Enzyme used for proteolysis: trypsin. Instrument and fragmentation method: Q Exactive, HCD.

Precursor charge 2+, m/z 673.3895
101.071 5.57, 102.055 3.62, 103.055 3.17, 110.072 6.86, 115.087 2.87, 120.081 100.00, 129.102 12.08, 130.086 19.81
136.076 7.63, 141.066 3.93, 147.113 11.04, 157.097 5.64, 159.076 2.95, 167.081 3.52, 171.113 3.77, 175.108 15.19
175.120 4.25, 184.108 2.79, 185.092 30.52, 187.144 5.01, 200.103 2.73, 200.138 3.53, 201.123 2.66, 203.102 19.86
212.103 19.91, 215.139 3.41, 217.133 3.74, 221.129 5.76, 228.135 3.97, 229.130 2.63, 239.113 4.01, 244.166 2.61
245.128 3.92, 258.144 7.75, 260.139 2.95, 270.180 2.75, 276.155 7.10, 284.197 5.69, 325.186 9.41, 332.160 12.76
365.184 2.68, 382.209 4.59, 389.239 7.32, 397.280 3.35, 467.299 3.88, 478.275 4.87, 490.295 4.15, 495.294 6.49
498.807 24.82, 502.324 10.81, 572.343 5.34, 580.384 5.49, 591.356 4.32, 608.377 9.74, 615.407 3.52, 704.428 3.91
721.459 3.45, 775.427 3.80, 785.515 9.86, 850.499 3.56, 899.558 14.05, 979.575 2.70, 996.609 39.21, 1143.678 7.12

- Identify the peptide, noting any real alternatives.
  TTFPNLGLLLEK [99%]

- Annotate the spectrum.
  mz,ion
147.113,y1
276.155,y2
389.239,y3
502.324,y4
615.407,y5
785.515,y7
899.558,y8
996.609,y9
498.807,y9++
1143.678,y10
572.343,y10++
203.102,b2
129.102,y1-H2O
130.086,y1-NH3
258.144,y2-H2O
979.575,y9-NH3
490.295,y9-NH3++
185.092,b2-H2O
332.160,b3-H2O
175.108,a2
171.113,int(LG)
184.108,int(PN-CO)
200.138,int(NL-CO)
212.103,int(PN)
217.133,int(FP-CO)
228.135,int(NL)
245.128,int(FP)
284.197,int(LGL)
325.186,int(PNL)
382.209,int(PNLG)
397.280,int(LGLL)
495.294,int(PNLGL)
608.377,int(PNLGLL)
102.055,immonium E
120.081,immonium F

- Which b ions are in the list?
  b2.

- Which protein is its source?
  Zinc finger and BTB domain-containing protein 40 (ZBTB40, Q9NUA8), residues 431 to 442.

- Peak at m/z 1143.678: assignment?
  You are looking at y10 at m/z 1143.678, which corresponds to the last 10 residues (FPNLGLLLEK), charge 1+.